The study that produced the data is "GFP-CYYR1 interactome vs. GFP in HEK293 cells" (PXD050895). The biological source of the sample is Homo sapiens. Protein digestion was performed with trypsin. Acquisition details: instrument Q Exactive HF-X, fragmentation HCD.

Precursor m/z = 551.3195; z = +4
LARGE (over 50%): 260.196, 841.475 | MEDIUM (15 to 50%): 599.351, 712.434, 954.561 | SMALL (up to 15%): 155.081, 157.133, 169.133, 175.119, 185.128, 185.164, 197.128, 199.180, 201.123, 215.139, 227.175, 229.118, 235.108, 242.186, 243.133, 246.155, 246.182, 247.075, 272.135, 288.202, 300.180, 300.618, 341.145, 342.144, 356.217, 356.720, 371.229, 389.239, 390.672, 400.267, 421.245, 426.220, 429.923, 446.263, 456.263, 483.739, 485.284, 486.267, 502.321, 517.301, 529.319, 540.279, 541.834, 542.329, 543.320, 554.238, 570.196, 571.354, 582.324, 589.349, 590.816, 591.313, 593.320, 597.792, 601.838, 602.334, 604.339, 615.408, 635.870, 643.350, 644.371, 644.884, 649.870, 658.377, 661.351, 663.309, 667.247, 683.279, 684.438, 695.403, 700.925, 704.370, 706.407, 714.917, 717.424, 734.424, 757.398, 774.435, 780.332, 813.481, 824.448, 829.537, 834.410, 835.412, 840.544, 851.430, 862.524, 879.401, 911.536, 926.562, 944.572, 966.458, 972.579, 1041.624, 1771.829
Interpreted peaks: 260.196 = y2 | 661.351 = y7 | 658.377 = b11++ | 371.229 = y3-H2O | 242.186 = y2-H2O | 389.239 = y3 | 774.435 = y8 | 604.339 = y6 | 517.301 = y5 | 601.838 = b10++ | 714.917 = b12++ | 649.870 = b11-NH3++ | 185.164 = a2 | 734.424 = b6 | 446.263 = y4 | 643.350 = y7-H2O | 757.398 = y8-NH3 | 862.524 = b7 | 341.145 = PEN internal | 593.320 = b10-NH3++ | 706.407 = b12-NH3++
Possible sequences:
1. VIHRDIKPENLLLGSAGELK (prob. 99%)
Theoretical neutral mass: 2201.2532 Da
Explained intensity: 25%
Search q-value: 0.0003
Protein's organism: Homo sapiens
Probably mixed in: IACHEEPVMDLDFDSQKAR (4+), giving 175.119 = y1 | 185.128 = b2 | 246.155 = y2 | 554.238 = b5 | 683.279 = b6 | 704.370 = y6 | 780.332 = b7 | 879.401 = b8 | 966.458 = y8